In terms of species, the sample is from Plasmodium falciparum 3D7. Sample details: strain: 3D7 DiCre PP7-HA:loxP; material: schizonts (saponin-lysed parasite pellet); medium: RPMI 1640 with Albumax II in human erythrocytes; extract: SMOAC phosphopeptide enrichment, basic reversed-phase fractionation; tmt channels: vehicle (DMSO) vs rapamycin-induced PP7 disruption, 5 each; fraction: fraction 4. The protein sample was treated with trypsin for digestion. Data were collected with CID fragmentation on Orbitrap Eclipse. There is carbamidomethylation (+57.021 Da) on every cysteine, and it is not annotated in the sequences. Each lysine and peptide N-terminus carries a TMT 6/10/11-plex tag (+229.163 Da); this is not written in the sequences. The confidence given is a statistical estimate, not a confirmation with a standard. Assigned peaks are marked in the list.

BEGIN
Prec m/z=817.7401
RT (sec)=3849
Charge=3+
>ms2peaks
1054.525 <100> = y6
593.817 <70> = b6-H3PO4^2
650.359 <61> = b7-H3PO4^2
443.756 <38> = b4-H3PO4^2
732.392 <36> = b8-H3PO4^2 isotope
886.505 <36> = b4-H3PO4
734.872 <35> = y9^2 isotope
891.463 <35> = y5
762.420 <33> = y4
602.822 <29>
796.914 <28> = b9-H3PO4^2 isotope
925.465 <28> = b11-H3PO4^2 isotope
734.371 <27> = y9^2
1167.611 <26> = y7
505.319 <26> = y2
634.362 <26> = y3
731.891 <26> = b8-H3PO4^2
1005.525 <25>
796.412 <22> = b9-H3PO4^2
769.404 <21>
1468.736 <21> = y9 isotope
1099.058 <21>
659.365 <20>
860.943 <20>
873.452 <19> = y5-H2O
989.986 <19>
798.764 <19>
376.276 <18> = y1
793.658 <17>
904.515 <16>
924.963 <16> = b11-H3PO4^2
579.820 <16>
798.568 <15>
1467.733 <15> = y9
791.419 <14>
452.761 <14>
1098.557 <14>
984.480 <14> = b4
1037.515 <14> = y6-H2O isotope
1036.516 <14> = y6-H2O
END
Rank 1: DKS[Phospho]DYHIYEQEEK
P(correct): 98%
PTMs: phosphorylation on S3
Chemical formula: C97[13C]12H167N21[15N]3O37P
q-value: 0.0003
Stretches of unproven order: D1-D4, Y5-H6